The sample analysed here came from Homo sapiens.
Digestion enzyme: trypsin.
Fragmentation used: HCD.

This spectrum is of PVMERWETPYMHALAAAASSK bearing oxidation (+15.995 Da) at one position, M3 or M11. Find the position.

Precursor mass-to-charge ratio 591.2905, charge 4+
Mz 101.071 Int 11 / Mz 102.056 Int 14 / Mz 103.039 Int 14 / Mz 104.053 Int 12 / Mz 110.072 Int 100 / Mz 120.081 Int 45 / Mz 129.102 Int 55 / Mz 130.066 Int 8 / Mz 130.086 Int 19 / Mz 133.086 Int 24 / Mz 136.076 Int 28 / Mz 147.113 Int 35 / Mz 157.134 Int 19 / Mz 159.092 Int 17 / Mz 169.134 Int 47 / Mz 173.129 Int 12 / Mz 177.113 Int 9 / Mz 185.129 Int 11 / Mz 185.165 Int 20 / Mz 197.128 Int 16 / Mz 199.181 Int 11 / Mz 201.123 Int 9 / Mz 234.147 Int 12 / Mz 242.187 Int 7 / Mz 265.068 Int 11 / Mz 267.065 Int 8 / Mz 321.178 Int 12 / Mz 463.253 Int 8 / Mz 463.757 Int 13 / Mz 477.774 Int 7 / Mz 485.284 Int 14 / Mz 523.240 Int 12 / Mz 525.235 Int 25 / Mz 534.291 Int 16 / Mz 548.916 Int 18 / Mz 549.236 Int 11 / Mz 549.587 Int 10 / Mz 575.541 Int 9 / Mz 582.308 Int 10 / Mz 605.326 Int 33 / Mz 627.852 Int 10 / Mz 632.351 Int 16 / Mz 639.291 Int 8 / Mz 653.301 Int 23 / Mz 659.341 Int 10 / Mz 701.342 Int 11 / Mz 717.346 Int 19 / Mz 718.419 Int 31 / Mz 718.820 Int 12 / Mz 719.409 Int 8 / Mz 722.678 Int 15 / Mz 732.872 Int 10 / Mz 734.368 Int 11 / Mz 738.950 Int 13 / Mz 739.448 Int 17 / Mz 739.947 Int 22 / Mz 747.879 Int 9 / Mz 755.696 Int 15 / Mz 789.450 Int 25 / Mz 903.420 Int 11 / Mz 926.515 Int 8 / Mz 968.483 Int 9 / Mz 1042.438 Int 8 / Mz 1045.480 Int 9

The modification resides on M3; written in full, PVM(+15.99)ERWETPYMHALAAAASSK. M3, not M11, is consistent with b8^2 at 523.240, b10^2 at 653.301 and y13^2 at 659.341.

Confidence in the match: 99%
Fragment matches: E immonium = 102.056, M immonium = 104.053, H immonium = 110.072, y1-H2O = 129.102, y1-NH3 = 130.086, Y immonium = 136.076, y1 = 147.113, AL-CO internal = 157.134, W immonium = 159.092, a2 = 169.134, AL internal = 185.129, b2 = 197.128, y2 = 234.147, y3 = 321.178, y5 = 463.253, y10^2 = 463.757, b8^2 = 523.240, b12^3 = 525.235, y6 = 534.291, b13^3 = 548.916, y7 = 605.326, b10^2 = 653.301, y13^2 = 659.341, y14-NH3^2 = 701.342, y8 = 718.419, b11^2 = 718.820, y19^3 = 722.678, y20^3 = 755.696, y9 = 789.450, y10 = 926.515, b8 = 1045.480